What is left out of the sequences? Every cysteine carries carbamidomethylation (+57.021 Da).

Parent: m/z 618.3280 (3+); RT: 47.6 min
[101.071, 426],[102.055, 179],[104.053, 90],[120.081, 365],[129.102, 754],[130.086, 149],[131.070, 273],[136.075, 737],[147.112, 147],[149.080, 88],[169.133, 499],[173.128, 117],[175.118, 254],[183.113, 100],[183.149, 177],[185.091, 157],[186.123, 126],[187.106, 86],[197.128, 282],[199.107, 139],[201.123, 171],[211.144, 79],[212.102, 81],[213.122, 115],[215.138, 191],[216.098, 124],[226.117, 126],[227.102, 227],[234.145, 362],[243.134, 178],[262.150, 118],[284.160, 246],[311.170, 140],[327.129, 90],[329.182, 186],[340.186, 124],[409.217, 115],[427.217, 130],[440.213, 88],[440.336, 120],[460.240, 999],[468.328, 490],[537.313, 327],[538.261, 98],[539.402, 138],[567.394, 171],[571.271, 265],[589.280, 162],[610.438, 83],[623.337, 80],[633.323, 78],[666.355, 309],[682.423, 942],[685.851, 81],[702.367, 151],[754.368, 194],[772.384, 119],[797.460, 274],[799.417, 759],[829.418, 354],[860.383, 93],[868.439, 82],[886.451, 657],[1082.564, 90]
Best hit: LSQVNGATPVSPIEPESK 99%
Modifications: none; Elemental formula: C80H133N21O29; Precursor error: +2.4 ppm; Matched intensity: 43%; Source protein: Myb-binding protein 1A (Mybbp1a, Q7TPV4); Protein positions: 1270-1287; Organism: Mus musculus; Precursor neutral mass: 1851.962 Da; Order not shown by the fragments: L1-S2, V4-T8, P9-V10, P15-E16
Fragment assignments:
[101.071, 426] <immonium Q>,[102.055, 179] <immonium E>,[104.053, 90] <n/a>,[120.081, 365] <n/a>,[129.102, 754] <y1-H2O>,[130.086, 149] <y1-NH3>,[131.070, 273] <n/a>,[136.075, 737] <n/a>,[147.112, 147] <y1>,[149.080, 88] <n/a>,[169.133, 499] <n/a>,[173.128, 117] <a2>,[175.118, 254] <n/a>,[183.113, 100] <b2-H2O>,[183.149, 177] <n/a>,[185.091, 157] <n/a>,[186.123, 126] <n/a>,[187.106, 86] <n/a>,[197.128, 282] <n/a>,[199.107, 139] <n/a>,[201.123, 171] <b2>,[211.144, 79] <n/a>,[212.102, 81] <n/a>,[213.122, 115] <n/a>,[215.138, 191] <n/a>,[216.098, 124] <n/a>,[226.117, 126] <n/a>,[227.102, 227] <n/a>,[234.145, 362] <y2>,[243.134, 178] <n/a>,[262.150, 118] <n/a>,[284.160, 246] <internal PVS>,[311.170, 140] <b3-H2O>,[327.129, 90] <n/a>,[329.182, 186] <b3>,[340.186, 124] <internal PIE>,[409.217, 115] <n/a>,[427.217, 130] <internal SPIE>,[440.213, 88] <n/a>,[440.336, 120] <n/a>,[460.240, 999] <y4>,[468.328, 490] <n/a>,[537.313, 327] <n/a>,[538.261, 98] <n/a>,[539.402, 138] <n/a>,[567.394, 171] <n/a>,[571.271, 265] <y5-H2O>,[589.280, 162] <y5>,[610.438, 83] <n/a>,[623.337, 80] <internal PVSPIE>,[633.323, 78] <n/a>,[666.355, 309] <n/a>,[682.423, 942] <n/a>,[685.851, 81] <n/a>,[702.367, 151] <y6>,[754.368, 194] <b8-NH3>,[772.384, 119] <n/a>,[797.460, 274] <n/a>,[799.417, 759] <y7>,[829.418, 354] <n/a>,[860.383, 93] <n/a>,[868.439, 82] <n/a>,[886.451, 657] <y8>,[1082.564, 90] <y10>

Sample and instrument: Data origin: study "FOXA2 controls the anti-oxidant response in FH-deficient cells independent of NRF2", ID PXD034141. Sample source (organism): Mus musculus. Experimental condition: strain: Fh1-/- clone 1 cell line; material: cells; genotype: Fh1 knockout; time: 48 hours culture; extract: RIME immunoprecipitation, on-bead tryptic digest. Digestion was done with trypsin. MS2 spectra: HCD, acquired on Q Exactive HF.